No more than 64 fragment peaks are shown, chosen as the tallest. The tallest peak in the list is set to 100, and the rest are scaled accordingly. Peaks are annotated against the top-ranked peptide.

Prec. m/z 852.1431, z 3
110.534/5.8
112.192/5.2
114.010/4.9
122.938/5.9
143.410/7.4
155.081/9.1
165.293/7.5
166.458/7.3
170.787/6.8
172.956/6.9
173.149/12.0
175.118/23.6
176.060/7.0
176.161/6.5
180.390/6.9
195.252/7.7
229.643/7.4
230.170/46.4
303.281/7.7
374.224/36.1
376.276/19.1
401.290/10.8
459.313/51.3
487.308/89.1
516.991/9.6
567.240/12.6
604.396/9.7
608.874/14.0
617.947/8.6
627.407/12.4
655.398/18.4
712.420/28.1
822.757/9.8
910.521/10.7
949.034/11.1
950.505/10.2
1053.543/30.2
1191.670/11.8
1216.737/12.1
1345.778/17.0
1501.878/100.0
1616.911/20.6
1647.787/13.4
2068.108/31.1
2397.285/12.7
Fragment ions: 1501.878 = y(11), 487.308 = b(3), 459.313 = a(3), 230.170 = intact tag, 374.224 = b(2), 2068.108 = y(17), 1053.543 = b(9), 712.420 = b(6), 175.118 = y(1), 1616.911 = y(12), 655.398 = b(5), 1345.778 = y(9), 608.874 = y(8)++, 567.240 = PAGPEN(+0.98) internal, 627.407 = a(5), 1216.737 = y(8), 401.290 = y(3), 950.505 = y(15)++, 155.081 = GP internal
Sequence: (+229.16)-SGLPAGPEN(+0.98)GVELSK(+229.16)EELIR
Confidence: 99%
Cleavages seen: 10 of 19
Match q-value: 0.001
Source protein: Signal recognition particle receptor subunit alpha (SRPRA, P06625)
Species: Canis lupus
Measured neutral mass: 2553.407 Da

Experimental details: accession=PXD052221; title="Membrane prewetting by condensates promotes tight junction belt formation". The analysed material came from Canis lupus familiaris. The proteins underwent trypsin digestion. Spectra from Orbitrap Fusion Lumos.